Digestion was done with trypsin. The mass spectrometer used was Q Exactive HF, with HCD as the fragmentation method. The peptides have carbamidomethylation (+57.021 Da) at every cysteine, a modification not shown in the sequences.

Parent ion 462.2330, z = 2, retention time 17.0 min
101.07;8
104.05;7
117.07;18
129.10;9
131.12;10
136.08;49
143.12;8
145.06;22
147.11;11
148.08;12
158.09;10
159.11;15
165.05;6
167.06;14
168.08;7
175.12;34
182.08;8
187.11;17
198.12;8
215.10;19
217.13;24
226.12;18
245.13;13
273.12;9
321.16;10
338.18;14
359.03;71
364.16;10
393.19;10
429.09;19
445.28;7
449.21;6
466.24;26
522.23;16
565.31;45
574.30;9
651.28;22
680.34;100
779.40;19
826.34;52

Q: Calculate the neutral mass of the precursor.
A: 922.451 Da, from (m/z − 1.00728) × 2.

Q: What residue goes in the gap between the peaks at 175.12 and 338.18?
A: Observed 163.06, residue mass 163.06, matched to tyrosine (Y).

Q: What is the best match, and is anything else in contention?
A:
- GSVDVQYR	confident, 99%

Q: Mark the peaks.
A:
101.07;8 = immonium Q
104.05;7 = unknown
117.07;18 = a(2)+
129.10;9 = unknown
131.12;10 = unknown
136.08;49 = immonium Y
143.12;8 = unknown
145.06;22 = b(2)+
147.11;11 = unknown
148.08;12 = unknown
158.09;10 = y(1)-NH3+
159.11;15 = internal SV-CO
165.05;6 = unknown
167.06;14 = unknown
168.08;7 = unknown
175.12;34 = y(1)+
182.08;8 = unknown
187.11;17 = internal SV
198.12;8 = unknown
215.10;19 = internal VD
217.13;24 = unknown
226.12;18 = b(3)-H2O+
245.13;13 = unknown
273.12;9 = unknown
321.16;10 = y(2)-NH3+
338.18;14 = y(2)+
359.03;71 = unknown
364.16;10 = unknown
393.19;10 = unknown
429.09;19 = unknown
445.28;7 = unknown
449.21;6 = y(3)-NH3+
466.24;26 = y(3)+
522.23;16 = unknown
565.31;45 = y(4)+
574.30;9 = unknown
651.28;22 = unknown
680.34;100 = y(5)+
779.40;19 = y(6)+
826.34;52 = unknown

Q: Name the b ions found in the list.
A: b2.

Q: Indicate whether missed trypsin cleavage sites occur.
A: Count: 0.